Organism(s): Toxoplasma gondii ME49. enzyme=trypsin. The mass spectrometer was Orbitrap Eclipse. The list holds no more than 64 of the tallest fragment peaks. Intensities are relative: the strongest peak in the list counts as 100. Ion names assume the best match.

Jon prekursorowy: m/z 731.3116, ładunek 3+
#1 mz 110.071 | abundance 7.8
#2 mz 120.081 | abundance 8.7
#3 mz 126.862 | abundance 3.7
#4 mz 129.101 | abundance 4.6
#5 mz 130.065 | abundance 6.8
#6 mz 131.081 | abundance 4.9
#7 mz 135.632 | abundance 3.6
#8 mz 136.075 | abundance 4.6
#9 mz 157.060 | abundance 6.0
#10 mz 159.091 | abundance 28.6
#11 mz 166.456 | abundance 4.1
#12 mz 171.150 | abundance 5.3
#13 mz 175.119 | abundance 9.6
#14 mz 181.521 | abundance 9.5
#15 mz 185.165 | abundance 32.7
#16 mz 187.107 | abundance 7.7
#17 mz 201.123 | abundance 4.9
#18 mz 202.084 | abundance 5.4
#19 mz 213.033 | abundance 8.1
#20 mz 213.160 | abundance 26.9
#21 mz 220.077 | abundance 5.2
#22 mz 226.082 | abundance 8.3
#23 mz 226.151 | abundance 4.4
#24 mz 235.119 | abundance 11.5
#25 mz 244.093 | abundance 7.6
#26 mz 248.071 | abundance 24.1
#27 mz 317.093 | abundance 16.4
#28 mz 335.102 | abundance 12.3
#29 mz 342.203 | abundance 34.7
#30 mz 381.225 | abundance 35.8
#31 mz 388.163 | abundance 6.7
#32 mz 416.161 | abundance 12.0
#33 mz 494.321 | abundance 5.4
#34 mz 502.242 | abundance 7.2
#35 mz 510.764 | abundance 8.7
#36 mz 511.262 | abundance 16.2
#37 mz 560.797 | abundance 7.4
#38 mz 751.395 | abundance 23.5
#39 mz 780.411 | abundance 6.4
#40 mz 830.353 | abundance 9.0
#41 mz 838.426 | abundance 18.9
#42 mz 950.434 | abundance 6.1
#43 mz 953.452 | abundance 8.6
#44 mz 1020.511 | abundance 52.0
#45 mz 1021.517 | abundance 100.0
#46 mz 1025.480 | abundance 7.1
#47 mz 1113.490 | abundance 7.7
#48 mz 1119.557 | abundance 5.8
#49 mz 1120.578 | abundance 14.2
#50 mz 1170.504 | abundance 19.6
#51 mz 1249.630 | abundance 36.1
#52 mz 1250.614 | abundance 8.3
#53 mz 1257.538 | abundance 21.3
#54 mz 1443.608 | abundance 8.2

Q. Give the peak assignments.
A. y3 381.225 | y6 751.395 | y7 838.426 | y8 953.452 | y9 1113.490 | y10 1170.504 | y11 1257.538 | y12 1443.608 | y14^2 830.353 | b2 248.071 | b3 335.102 | y1-H2O 129.101 | b3-H2O 317.093 | b4-H2O 416.161 | a2 220.077 | immonium H 110.071 | immonium W 159.091

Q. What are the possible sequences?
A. SC(+57.02)SVVSEWSGC(+57.02)DSPC(+57.02)LPHK, 99%

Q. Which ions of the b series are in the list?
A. b2 and b3.

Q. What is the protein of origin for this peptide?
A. Micronemal protein 15 (MIC15, Q1PA41), residues 2075 to 2093.

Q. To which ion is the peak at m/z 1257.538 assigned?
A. The ion y11 gives the peak at m/z 1257.538; it corresponds to the last 11 residues (SGCDSPCLPHK), charge 1+.